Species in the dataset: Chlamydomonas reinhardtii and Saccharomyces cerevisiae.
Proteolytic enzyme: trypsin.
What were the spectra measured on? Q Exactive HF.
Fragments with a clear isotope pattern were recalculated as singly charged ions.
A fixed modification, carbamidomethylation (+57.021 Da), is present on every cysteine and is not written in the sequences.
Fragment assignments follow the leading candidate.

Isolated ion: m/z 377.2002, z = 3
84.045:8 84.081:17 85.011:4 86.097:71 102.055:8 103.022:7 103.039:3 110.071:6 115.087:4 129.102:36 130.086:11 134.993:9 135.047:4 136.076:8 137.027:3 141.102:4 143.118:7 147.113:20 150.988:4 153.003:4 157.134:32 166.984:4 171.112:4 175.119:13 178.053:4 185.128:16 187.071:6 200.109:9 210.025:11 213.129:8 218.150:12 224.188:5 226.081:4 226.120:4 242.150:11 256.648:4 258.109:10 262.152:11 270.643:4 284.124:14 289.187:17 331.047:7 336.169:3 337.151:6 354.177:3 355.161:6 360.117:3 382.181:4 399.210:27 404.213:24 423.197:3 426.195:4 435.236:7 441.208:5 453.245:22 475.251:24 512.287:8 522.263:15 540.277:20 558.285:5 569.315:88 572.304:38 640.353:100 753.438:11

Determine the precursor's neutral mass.
It comes to 1128.579 Da, via (m/z − 1.00728) × 3.

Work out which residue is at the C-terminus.
Lysine [K].

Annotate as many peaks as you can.
Imm-E-H2O	84.045
Imm-K-NH3	84.081
a1	102.055
y1-H2O	129.102
y1-NH3	130.086
y1	147.113
y2	218.150
b2-H2O	226.081
internal ADA	258.109
b5-H2O²⁺	270.643
internal PAD	284.124
y3	289.187
b3-H2O	354.177
b3-NH3	355.161
y4	404.213
internal PADAA	426.195
y9-NH3²⁺	435.236
b4-H2O	453.245
y5	475.251
b5-H2O	540.277
b5	558.285
y6	572.304

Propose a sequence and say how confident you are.
1. ENKVSPADAAK (high)

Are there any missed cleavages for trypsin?
Total missed: 1 (after K3).

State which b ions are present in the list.
b5.

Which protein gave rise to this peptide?
Small ribosomal subunit protein eS26A (RPS26A, P39938, Saccharomyces cerevisiae), residues 106 to 116.

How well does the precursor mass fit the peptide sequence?
Using the theoretical m/z of 377.1998, one obtains an error of +1.1 ppm.